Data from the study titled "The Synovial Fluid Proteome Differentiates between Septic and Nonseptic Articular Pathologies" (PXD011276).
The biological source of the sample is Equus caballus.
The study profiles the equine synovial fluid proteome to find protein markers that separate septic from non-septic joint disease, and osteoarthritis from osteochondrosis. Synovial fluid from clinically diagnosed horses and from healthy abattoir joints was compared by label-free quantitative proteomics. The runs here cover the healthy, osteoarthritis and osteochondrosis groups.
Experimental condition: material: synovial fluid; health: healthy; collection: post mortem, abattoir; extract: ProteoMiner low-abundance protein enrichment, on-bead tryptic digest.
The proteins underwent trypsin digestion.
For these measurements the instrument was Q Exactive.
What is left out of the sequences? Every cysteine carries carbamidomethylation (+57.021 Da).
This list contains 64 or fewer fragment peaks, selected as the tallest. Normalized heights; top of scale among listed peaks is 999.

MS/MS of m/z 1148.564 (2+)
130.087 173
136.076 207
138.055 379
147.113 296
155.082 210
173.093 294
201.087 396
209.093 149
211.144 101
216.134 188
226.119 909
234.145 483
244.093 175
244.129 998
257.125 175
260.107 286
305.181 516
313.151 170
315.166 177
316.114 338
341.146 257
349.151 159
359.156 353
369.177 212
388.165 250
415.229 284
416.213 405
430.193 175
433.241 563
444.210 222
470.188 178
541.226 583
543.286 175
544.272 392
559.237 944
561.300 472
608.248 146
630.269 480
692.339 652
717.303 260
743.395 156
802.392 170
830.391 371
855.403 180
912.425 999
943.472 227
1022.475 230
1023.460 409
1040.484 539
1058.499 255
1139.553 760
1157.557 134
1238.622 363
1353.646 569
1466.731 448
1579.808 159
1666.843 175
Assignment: AEDKDASLLDVVQGYMQQASK [confident]
Mods: none | Formula: C97H158N26O36S | Share of listed intensity explained: 84% | Backbone bonds with an ion: 19 of 20 | Residues whose order the peaks leave open: A1-E2
Peak assignments:
130.087 173 y1-NH3
136.076 207 imm Y
138.055 379 ?
147.113 296 y1
155.082 210 ?
173.093 294 a2
201.087 396 b2
209.093 149 ?
211.144 101 ?
216.134 188 y2-H2O
226.119 909 ?
234.145 483 y2
244.093 175 ?
244.129 998 int(DK)
257.125 175 int(QQ)
260.107 286 int(MQ)
305.181 516 y3
313.151 170 ?
315.166 177 int(KDA)
316.114 338 b3
341.146 257 ?
349.151 159 int(QGY)
359.156 353 int(DKD)
369.177 212 ?
388.165 250 int(MQQ)
415.229 284 y4-H2O
416.213 405 y4-NH3
430.193 175 int(DKDA)
433.241 563 y4
444.210 222 b4
470.188 178 ?
541.226 583 b5-H2O
543.286 175 y5-H2O
544.272 392 y5-NH3
559.237 944 b5
561.300 472 y5
608.248 146 ?
630.269 480 b6
692.339 652 y6
717.303 260 b7
743.395 156 ?
802.392 170 a8
830.391 371 b8
855.403 180 y7
912.425 999 y8
943.472 227 b9
1022.475 230 y9-H2O
1023.460 409 y9-NH3
1040.484 539 y9
1058.499 255 b10
1139.553 760 y10
1157.557 134 ?
1238.622 363 y11
1353.646 569 y12
1466.731 448 y13
1579.808 159 y14
1666.843 175 y15